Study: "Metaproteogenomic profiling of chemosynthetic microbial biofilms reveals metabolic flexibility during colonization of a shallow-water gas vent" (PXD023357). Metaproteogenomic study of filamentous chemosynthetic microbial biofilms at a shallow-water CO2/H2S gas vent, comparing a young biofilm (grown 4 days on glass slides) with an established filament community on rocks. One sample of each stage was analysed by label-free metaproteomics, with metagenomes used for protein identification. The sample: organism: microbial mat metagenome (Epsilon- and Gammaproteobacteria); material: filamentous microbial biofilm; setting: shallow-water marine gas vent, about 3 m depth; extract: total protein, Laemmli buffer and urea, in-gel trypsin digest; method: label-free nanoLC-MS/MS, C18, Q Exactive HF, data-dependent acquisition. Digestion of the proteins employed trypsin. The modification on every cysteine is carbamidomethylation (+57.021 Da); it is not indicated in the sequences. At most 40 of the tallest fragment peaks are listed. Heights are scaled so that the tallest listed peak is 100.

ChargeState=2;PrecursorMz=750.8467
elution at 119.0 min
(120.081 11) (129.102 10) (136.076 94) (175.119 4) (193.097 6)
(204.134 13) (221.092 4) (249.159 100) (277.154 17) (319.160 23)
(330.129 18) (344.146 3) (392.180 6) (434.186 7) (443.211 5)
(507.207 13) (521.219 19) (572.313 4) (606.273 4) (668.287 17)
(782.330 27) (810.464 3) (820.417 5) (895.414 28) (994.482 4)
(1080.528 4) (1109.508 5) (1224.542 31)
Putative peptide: YIDDVLNFSDN(deam)GK [very high]
Elemental formula: C66H97N15O25 | Theoretical neutral mass: 1499.6780 Da | Mass error: +0.6 ppm | Backbone bonds with an ion: 10 of 12 | Neutral mass: 1499.679 Da
Peak identities:
- imm. F, 120.081
- y1-H2O, 129.102
- imm. Y, 136.076
- y2, 204.134
- a2, 249.159
- b2, 277.154
- y3, 319.160
- internal DDV, 330.129
- internal IDD, 344.146
- b3, 392.180
- y4, 434.186
- internal IDDV, 443.211
- b4, 507.207
- y5, 521.219
- b5, 606.273
- y6, 668.287
- y7, 782.330
- y8, 895.414
- y9, 994.482
- y10, 1109.508
- y11, 1224.542